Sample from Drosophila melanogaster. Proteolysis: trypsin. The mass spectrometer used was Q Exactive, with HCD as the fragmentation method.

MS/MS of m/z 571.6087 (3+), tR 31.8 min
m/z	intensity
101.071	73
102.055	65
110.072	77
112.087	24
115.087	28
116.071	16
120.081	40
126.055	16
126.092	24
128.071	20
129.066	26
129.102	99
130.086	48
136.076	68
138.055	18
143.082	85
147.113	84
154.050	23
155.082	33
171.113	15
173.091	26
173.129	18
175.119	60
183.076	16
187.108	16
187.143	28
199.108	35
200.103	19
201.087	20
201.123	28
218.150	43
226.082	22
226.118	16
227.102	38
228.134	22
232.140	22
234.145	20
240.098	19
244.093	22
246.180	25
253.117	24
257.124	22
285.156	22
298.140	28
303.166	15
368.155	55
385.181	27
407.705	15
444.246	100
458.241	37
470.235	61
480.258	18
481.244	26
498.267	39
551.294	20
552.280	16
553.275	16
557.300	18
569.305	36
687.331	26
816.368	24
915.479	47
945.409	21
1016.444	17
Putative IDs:
#1 QQQLAQAEENEPEAK | 0.99
Mods: none; Molecular formula: C70H113N21O29; Calculated monoisotopic mass: 1711.8013 Da; Mass error: +1.7 ppm; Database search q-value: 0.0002; Protein's organism: Drosophila melanogaster; Order not fixed by the main ion series: N10-E11, P12-E13
Matched peaks: y4 444.246; y1-H2O 129.102; y1 147.113; a1 101.071; immonium E 102.055; b3-NH3 368.155; y1-NH3 130.086; y2 218.150; b4 498.267; b5 569.305; PEA internal 298.140; y2-NH3 201.123; b3 385.181; y6 687.331; b4-NH3 481.244; y7 816.368; b2 257.124; y8 945.409; b5-H2O 551.294; b2-NH3 240.098; b4-H2O 480.258; y9 1016.444; b5-NH3 552.280